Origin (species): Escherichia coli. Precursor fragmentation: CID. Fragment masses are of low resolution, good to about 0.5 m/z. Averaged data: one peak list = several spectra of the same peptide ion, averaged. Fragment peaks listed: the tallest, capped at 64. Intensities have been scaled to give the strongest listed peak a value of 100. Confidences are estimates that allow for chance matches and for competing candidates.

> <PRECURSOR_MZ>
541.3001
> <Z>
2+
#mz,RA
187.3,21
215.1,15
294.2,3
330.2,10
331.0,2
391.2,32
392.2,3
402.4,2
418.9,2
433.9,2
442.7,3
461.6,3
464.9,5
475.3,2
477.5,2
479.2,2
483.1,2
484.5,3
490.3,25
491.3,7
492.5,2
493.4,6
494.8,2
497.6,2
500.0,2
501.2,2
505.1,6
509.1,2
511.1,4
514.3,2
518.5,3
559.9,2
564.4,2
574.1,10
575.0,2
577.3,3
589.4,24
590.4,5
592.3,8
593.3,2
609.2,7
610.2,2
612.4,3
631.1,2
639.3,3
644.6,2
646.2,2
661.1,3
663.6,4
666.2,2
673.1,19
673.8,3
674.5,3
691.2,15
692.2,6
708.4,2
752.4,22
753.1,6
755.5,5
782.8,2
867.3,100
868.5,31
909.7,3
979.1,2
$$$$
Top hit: TLDYVVPFK [confident, 99%]
Theoretical neutral mass: 1080.5855 Da
Source protein: Glucose-6-phosphate isomerase (pgi, P0A6T1)
Location: 453-461
Interpreted peaks:
  187.3 a2 or y3-H2O++
  215.1 b2
  294.2 y2
  330.2 b3
  391.2 y3
  392.2 y3 isotope
  490.3 y4
  491.3 y4 isotope
  589.4 y5
  590.4 y5 isotope
  592.3 b5
  593.3 b5 isotope
  691.2 b6
  692.2 b6 isotope
  752.4 y6
  867.3 y7